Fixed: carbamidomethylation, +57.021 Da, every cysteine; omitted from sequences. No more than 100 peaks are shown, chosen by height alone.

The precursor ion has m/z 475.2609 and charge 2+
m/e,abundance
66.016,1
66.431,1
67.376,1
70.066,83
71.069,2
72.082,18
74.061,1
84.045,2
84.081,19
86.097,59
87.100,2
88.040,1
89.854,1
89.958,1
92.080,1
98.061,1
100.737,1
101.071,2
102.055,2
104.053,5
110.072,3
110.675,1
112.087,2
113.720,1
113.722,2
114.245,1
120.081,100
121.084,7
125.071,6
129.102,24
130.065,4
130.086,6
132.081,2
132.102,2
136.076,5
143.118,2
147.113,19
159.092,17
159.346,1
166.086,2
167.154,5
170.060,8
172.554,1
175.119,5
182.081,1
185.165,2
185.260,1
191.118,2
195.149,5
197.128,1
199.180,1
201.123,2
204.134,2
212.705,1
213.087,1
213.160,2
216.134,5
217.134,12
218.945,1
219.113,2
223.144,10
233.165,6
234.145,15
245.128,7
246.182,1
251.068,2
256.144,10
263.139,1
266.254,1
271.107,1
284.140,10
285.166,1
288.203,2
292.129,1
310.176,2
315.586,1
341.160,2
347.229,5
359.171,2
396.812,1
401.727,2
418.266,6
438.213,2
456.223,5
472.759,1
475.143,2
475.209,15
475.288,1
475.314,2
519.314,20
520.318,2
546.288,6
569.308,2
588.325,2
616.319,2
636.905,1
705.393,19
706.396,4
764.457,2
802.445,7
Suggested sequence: FPWTALSK (99%)
Chemical formula: C47H68N10O11; Monoisotopic mass: 948.5069 Da; Mass error: +0.4 ppm; Bond coverage: 7 of 7; Observed mass: 948.507 Da
Annotated peaks: 70.066 imm. P; 71.069 imm. P isotope; 74.061 imm. T; 84.081 imm. K-NH3; 86.097 imm. L/I; 87.100 imm. L/I isotope; 120.081 imm. F; 121.084 imm. F isotope; 129.102 y1-H2O; 130.086 y1-NH3; 147.113 y1; 159.092 imm. W; 201.123 y4-NH3++; 216.134 y2-H2O; 217.134 a2; 234.145 y2; 245.128 b2; 256.144 int PW-CO; 284.140 int PW; 341.160 int WTA-H2O; 347.229 y3; 359.171 int WTA; 401.727 y7++; 418.266 y4; 456.223 int PWTA; 519.314 y5; 520.318 y5 isotope; 569.308 int PWTAL; 705.393 y6; 706.396 y6 isotope; 802.445 y7

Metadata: Enzymatic digestion was performed using trypsin. Instrument of acquisition: Q Exactive.